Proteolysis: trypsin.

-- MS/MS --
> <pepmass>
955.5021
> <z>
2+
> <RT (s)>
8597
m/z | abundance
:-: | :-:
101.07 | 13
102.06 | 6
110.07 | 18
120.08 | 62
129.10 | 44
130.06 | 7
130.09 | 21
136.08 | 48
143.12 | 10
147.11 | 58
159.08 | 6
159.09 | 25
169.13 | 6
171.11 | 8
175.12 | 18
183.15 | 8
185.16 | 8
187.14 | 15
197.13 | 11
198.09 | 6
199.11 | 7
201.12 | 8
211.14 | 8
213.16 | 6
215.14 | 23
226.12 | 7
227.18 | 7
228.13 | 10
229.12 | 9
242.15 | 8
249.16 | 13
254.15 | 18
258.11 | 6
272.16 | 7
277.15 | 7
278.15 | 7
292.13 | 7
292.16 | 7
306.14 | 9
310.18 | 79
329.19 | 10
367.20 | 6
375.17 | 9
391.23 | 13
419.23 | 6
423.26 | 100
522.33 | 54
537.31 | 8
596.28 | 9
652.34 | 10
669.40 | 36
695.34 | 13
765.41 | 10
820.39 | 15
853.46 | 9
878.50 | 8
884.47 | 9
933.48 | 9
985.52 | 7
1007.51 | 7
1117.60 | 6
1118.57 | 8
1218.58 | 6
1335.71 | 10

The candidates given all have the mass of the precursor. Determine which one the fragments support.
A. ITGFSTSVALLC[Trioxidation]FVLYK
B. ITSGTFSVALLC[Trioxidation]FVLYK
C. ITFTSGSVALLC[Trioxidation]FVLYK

A; ITGFSTSVALLC[Trioxidation]FVLYK.

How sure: very likely
Matched peaks: y1 (147.11), y2 (310.18), y3 (423.26), y4 (522.33), y5 (669.40), y6 (820.39), y7 (933.48), y9 (1117.60), b2 (215.14), b3 (272.16), b4 (419.23), y1-H2O (129.10), y1-NH3 (130.09), y2-H2O (292.16), b2-H2O (197.13), b3-H2O (254.15), a2 (187.14), a4 (391.23), int. VA-CO (143.12), int. TG (159.08), int. VA (171.11), int. VL-CO (185.16), int. VL (213.16), int. LL (227.18), int. LY-CO (249.16), int. LY (277.15), int. GFS (292.13), int. TGF (306.14), immonium F (120.08), immonium Y (136.08)